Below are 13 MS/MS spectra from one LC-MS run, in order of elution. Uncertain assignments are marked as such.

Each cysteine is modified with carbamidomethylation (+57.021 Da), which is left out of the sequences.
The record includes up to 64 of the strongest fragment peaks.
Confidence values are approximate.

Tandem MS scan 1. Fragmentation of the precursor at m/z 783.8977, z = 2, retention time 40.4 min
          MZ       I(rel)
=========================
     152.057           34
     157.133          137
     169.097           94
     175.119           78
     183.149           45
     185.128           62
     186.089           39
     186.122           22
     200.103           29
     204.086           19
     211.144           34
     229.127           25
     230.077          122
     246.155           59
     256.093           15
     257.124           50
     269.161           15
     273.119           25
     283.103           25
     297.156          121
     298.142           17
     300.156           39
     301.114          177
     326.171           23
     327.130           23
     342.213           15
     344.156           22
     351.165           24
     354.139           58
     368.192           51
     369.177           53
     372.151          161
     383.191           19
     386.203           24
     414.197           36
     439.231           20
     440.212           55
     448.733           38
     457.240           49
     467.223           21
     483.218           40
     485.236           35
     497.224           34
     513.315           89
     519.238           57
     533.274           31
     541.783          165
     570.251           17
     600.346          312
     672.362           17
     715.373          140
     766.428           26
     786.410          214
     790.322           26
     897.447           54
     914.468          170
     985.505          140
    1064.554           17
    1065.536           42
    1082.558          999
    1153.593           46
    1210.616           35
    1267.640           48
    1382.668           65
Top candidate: ALDGGAPAQADSPAVAR [0.99]
Elemental formula: C65H107N21O24 | Order taken from the database: A1-L2, P13-V15
Matched peaks:
ion	m/z
y11	1082.558
y6	600.346
y8	786.410
int(DGGA)	301.114
y9	914.468
y11++	541.783
y7	715.373
y10	985.505
a2	157.133
int(DGG)	230.077
int(PAQ)	297.156
int(AP)	169.097
y5	513.315
y1	175.119
y15	1382.668
b2	185.128
y2	246.155
y9-NH3	897.447
int(APAQ)	368.192
a6	457.240
y14	1267.640
y12	1153.593
y11-NH3	1065.536
int(PAQAD)	483.218
int(GGA)	186.089
b3	300.156
y9-H2O++	448.733
b5	414.197
b6	485.236
y13	1210.616
y11-NH3++	533.274
int(AQ)	200.103
y2-NH3	229.127
a5	386.203
b6-H2O	467.223
y11-H2O	1064.554
int(PAQADS)	570.251

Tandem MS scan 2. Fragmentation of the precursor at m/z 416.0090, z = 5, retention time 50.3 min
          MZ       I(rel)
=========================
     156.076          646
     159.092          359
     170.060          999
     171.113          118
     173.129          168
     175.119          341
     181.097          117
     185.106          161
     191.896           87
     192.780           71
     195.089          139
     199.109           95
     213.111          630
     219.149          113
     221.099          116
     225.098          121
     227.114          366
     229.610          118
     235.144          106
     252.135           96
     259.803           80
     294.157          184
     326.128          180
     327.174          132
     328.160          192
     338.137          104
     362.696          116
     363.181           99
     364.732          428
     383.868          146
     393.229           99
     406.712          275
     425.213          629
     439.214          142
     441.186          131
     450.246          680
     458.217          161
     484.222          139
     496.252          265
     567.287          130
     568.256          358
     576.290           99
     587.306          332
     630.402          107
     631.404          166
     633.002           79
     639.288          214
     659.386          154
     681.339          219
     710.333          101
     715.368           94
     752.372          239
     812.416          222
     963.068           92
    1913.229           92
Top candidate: WRDPDGTVHSLPQHGFAR [0.90]
Elemental formula: C92H134N30O26 | Order taken from the database: W1-D3, P4-V8, H9-L11, F16-A17
Matched peaks:
ion	m/z
y4	450.246
int(TVHS)	425.213
imm(W)	159.092
y1	175.119
y5	587.306
y7++	406.712
y14-H2O++	752.372
y7	812.416
b12++	681.339
y5++	294.157
b3	458.217
y10+++	383.868
b3-NH3	441.186
b3++	229.610
b3-NH3++	221.099
y3	393.229
y6	715.368

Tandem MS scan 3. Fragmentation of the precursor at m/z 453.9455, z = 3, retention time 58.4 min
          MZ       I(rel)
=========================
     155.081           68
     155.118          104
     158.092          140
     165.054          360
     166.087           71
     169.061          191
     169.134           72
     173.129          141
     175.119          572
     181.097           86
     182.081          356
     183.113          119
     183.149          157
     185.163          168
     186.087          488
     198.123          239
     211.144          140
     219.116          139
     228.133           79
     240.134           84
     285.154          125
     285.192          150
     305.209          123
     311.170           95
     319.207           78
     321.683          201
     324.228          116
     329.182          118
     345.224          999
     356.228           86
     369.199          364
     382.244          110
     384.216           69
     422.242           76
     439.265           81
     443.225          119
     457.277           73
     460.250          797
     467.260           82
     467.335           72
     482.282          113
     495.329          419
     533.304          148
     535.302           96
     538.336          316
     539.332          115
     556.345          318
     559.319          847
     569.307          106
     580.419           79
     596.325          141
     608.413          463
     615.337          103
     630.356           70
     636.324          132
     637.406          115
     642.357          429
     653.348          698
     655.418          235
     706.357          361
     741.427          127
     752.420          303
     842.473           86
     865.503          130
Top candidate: KGVPLLVGNIGHR [0.99]
Elemental formula: C61H106N20O15 | Order taken from the database: K1-V3, G11-H12
Matched peaks:
ion	m/z
y6	653.348
y1	175.119
b6	608.413
b5	495.329
y3	369.199
y7	752.420
b3	285.192
y5	596.325
y1-NH3	158.092
y6-NH3	636.324
y8	865.503
int(GNI)	285.154
b4-NH3++	183.113
int(PLL)	324.228
y4	482.282
b4	382.244
a6	580.419
a5	467.335

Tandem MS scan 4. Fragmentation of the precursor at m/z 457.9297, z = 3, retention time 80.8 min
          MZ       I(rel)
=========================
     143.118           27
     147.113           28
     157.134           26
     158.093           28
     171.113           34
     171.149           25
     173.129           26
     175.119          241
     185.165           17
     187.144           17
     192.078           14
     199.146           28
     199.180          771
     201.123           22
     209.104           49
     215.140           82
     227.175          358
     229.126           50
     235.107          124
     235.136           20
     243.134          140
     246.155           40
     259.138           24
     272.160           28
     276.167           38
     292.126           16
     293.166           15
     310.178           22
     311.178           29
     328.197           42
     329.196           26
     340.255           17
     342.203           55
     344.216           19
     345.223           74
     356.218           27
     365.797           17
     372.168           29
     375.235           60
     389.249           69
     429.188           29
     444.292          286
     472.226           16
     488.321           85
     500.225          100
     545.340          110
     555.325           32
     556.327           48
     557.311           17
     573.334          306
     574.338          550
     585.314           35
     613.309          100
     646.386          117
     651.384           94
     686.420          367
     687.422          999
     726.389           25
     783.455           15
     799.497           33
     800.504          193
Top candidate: AHYGALITGLVTR [0.99]
Elemental formula: C62H102N18O17 | Order taken from the database: A1-H2
Matched peaks:
ion	m/z
y11-H2O++	573.334
y1	175.119
y6	646.386
y5	545.340
b6	613.309
b5	500.225
y4	488.321
y3	375.235
b2	209.104
y2	276.167
a6	585.314
b3	372.168
b4	429.188
y1-NH3	158.093
int(ITG)	272.160
b7	726.389
y2-NH3	259.138

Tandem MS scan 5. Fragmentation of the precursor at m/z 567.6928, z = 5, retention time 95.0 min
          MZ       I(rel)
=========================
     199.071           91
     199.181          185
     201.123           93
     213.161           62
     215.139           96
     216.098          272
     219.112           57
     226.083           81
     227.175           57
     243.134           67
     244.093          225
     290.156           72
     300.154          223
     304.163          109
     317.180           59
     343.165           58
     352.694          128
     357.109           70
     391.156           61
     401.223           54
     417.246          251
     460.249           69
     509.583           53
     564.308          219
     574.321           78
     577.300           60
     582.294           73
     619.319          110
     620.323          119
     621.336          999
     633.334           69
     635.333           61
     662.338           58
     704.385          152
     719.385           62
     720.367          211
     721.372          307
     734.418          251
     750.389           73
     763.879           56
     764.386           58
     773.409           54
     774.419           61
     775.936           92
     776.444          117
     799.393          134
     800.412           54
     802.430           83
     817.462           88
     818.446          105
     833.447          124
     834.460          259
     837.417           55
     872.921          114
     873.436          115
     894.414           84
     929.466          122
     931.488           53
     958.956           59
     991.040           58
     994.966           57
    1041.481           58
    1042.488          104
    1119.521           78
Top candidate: NEFAQQHGLSGDPIRHEALIGFIER [0.90]
Elemental formula: C125H192N38O38 | Order taken from the database: N1-E2, A4-G11, P13-H16, A18-L19, E24-R25
Matched peaks:
ion	m/z
y5	621.336
a2	216.098
y3	417.246
y6	734.418
b2	244.093
y4	564.308
int(PIRHEA)	704.385
y14++	833.447
y13++ isotope	776.444
y2	304.163
b19-NH3++	1042.488
y13++	775.936
b16++	894.414
b2-H2O	226.083
b3	391.156
b17++	958.956

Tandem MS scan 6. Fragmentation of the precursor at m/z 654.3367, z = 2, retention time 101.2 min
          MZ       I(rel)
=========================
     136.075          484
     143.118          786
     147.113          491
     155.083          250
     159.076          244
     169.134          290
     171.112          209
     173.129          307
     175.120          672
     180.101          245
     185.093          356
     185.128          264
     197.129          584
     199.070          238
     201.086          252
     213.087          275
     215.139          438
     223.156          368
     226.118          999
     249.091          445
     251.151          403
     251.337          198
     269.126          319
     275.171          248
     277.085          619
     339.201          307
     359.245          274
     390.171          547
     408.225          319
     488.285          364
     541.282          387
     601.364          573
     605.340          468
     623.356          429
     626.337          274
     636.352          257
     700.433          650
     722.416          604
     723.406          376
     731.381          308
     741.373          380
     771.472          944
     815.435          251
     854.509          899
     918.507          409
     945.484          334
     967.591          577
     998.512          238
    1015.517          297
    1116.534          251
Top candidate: M(ox)ELM(ox)AVIEALR [0.99]
Elemental formula: C55H98N14O18S2 | Order taken from the database: M1-E2, A9-L10
Matched peaks:
ion	m/z
y7	771.472
y8-CH4SO	854.509
y1	175.120
y6	700.433
b2	277.085
y9-CH4SO	967.591
y5	601.364
b3	390.171
a2	249.091
y8	918.507
y4	488.285
b2-CH4SO	213.087
y3	359.245

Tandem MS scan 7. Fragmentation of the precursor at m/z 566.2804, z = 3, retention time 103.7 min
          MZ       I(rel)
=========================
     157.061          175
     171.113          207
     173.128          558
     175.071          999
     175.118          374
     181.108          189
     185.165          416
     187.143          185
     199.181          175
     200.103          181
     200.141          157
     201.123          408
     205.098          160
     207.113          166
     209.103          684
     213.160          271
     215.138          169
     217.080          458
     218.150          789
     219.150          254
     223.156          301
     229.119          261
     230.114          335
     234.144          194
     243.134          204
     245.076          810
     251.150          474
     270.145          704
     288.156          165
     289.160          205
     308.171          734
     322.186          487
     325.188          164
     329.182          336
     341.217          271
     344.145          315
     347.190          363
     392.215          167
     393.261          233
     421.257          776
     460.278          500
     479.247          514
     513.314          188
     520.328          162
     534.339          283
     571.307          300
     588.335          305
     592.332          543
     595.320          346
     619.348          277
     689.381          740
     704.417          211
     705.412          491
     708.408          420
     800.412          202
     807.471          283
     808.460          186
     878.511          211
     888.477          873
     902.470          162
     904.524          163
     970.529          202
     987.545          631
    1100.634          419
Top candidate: DEVFSADEVLLSSASK [0.90]
Elemental formula: C73H117N17O29 | Order taken from the database: D1-E2, F4-V9, S13-A14, S15-K16
Matched peaks:
ion	m/z
b2	245.076
y6	592.332
y5	479.247
y7	705.412
a2	217.080
b3	344.145
y2	234.144
y4	392.215
y3-NH3	288.156
Apparently also in the isolation window: SSLVAHLVAQTQLEAK, charge 3, m/z 565.65; its peaks: b2 175.071, y2 218.150, y4 460.278, y5 588.335, b6 595.320, y6 689.381, b7 708.408, b8 807.471, b9 878.511, y8 888.477, y9 987.545, y10 1100.634

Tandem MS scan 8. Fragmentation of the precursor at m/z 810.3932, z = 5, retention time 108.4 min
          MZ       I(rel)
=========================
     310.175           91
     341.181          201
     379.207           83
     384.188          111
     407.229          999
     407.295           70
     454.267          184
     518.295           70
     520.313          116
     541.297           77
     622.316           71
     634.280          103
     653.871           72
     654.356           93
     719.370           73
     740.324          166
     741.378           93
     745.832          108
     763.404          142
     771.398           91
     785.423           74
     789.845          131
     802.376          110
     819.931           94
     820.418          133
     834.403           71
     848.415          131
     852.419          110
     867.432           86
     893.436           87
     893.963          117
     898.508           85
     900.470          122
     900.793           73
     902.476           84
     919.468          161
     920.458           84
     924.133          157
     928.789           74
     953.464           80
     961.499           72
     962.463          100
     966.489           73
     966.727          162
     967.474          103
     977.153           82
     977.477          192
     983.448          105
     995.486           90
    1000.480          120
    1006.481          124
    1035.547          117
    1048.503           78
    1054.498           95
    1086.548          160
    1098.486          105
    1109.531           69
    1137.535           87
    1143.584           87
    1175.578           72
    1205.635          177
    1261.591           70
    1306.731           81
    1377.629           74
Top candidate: ANPDKLSYGSSGSGSSMHLSGELFNSMTGLHIQHIPYK [0.90]
Elemental formula: C176H271N49O57S2 | Order taken from the database: A1-S13, G14-L19, S20-F24, N25-M27, T28-L30, Q33-H34, Y37-K38
Matched peaks:
ion	m/z
y3	407.229
int(PDK)	341.181
int(PDKL)	454.267
y19++	1086.548
y4	520.313
y14++	819.931
y2	310.175
y7	898.508
int(HIQ)	379.207
y11	1306.731
int(PDKLS)	541.297
y25+++	928.789
y6	785.423
y11++	653.871
b6-NH3	622.316
y8++	518.295

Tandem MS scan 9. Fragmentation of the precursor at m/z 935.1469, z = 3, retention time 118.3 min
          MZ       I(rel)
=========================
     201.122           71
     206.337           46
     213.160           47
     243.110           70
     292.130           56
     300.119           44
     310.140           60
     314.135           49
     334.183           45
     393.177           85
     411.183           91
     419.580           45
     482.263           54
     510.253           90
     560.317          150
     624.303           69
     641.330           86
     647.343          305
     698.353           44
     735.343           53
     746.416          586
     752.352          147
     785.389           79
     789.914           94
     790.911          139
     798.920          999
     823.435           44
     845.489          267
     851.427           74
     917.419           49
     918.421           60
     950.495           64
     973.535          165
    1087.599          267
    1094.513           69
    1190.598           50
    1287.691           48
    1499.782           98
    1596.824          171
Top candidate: VLSETWSYQIPPDTVNQVVSGQTVR [0.90]
Elemental formula: C124H195N33O41 | Order taken from the database: V1-L2, S3-Q9, P12-D13, T14-V15, G21-R25
Matched peaks:
ion	m/z
y15++	798.920
y7	746.416
y6	647.343
y10	1087.599
y8	845.489
y15	1596.824
y9	973.535
y5	560.317
y14	1499.782
y15-H2O++	789.914
int(PPDTV)	510.253
b7-H2O	785.389
int(LS)	201.122
int(NQ)	243.110
b9	1094.513
int(PPDTVN)	624.303
int(PPD)	310.140
int(YQ)	292.130
int(PDT)	314.135
y12	1287.691
b2	213.160
b6-H2O	698.353

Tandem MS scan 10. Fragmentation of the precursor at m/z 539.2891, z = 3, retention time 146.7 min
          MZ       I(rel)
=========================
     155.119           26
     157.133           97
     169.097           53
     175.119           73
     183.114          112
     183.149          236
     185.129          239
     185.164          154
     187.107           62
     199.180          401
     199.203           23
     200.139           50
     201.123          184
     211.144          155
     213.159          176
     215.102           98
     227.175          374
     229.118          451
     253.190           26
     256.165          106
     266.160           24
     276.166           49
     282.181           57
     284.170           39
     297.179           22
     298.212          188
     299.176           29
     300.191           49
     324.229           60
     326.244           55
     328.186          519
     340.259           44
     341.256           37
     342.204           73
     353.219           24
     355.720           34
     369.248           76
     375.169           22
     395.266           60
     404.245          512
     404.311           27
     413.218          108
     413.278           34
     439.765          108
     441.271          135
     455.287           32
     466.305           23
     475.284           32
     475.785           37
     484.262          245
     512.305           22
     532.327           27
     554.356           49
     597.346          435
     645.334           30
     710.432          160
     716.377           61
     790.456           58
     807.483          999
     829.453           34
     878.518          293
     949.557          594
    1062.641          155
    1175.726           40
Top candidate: NLM(ox)VAEILADVFHK [0.70]
Matched peaks:
ion	m/z
y6	716.377
a2	200.139
y2	284.170
y7	829.453
y5	645.334
y2-H2O	266.160
b3	375.169
Apparently also in the isolation window: LDVLLIAAPILAHTR, charge 3, m/z 539.33; its peaks: y1 175.119, b2 229.118, y2 276.166, b3 328.186, b4 441.271, y4 484.262, b5 554.356, y5 597.346, y6 710.432, y7 807.483, y8 878.518, y9 949.557, y10 1062.641, y11 1175.726

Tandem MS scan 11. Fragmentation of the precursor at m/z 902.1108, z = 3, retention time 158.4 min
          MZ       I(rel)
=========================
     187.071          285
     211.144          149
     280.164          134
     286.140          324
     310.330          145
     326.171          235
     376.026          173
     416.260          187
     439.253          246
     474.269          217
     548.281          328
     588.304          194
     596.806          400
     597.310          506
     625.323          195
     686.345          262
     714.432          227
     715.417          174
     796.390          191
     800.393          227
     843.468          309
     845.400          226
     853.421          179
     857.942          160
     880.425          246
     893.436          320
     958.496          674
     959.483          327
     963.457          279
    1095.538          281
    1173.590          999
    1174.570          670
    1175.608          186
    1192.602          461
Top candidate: DALPVEILDEYCLPIYNPDGELR [0.90]
Elemental formula: C121H186N28O40S | Order taken from the database: D1-A2, L3-E6, I7-L13, P14-I15, P18-D19, G20-R23
Matched peaks:
ion	m/z
y10	1173.590
b2	187.071
y8	963.457
y6	686.345
int(LPVE)	439.253
int(PVE)	326.171
y7	800.393
y4	474.269
b6	625.323
y13-H2O++	796.390

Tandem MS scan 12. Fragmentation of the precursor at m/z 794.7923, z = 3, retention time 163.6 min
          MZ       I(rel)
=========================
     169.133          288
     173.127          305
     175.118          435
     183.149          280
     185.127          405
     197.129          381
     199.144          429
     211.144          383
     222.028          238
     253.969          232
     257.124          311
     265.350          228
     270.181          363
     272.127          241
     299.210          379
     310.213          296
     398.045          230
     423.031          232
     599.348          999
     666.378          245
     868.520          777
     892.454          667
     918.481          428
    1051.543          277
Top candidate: VVALESYVGLVEVGVGLVPAGGGLK [0.60]
Matched peaks:
ion	m/z
b6	599.348
y10	868.520
b2	199.144
b9	918.481
y3-H2O	299.210
b3	270.181
int(LVP)	310.213

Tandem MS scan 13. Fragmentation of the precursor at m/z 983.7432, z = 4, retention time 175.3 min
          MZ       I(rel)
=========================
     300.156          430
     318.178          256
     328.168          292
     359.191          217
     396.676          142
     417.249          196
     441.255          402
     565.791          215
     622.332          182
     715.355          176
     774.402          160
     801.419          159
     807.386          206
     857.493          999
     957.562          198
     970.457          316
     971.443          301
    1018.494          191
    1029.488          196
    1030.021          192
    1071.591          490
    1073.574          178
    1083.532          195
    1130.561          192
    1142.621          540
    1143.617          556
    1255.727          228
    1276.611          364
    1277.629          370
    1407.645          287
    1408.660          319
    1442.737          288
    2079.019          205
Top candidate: LGCNHPIGPLALADMIGLDTMLAVM(ox)EVLYTEFADPK [0.35]; LGCNHPIGPLALADMIGLDTM(ox)LAVMEVLYTEFADPK [0.10]; LGCNHPIGPLALADM(ox)IGLDTMLAVMEVLYTEFADPK [0.10]
Same sequence; the site is what is uncertain.
Matched peaks (first sequence):
ion	m/z
y8	970.457
y3	359.191
b11++	565.791
y7	807.386
y9	1083.532
b12++	622.332
Apparently also in the isolation window: NLGFDPLKDFEMVGEIADVPMVLVGNK, charge 3, m/z 983.17; its peaks: y3 318.178, y8 857.493, y11 1142.621, b11 1276.611

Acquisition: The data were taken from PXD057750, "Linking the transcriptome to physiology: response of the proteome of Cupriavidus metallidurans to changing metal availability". This one is from Cupriavidus metallidurans CH34. Sample details: medium: Tris-buffered mineral salt medium with sodium gluconate. Enzymatic digestion was performed using trypsin. MS2 spectra: HCD, acquired on Orbitrap Exploris 480.